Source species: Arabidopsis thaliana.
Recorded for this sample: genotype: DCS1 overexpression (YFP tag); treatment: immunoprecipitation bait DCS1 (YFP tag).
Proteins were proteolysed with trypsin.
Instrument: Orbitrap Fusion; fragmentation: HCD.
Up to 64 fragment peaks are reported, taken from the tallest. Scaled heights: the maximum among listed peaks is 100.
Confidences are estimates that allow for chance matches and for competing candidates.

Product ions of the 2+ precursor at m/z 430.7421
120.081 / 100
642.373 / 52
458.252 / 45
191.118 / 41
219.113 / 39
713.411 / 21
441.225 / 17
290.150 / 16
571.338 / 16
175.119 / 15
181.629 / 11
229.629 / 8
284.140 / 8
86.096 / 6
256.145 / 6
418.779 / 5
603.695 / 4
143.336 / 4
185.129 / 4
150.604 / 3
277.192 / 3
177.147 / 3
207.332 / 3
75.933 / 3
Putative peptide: FAALPWR - firm
PTMs: none
Theoretical neutral mass: 859.4705 Da
Precursor error: -0.9 ppm
Share of listed intensity explained: 89%
Cleavages seen: 5 of 6
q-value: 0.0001
Precursor neutral mass: 859.470 Da
Identified fragments: 175.12 y1 +R; 458.25 y3 +PW; 571.34 y4 +L; 642.37 y5 +A; 713.41 y6 +A; 219.11 b2 +FA; 290.15 b3 +A; 441.23 y3-NH3; 191.12 a2; 185.13 internal AL; 256.15 internal PW-CO; 284.14 internal PW; 86.10 imm L/I; 120.08 imm F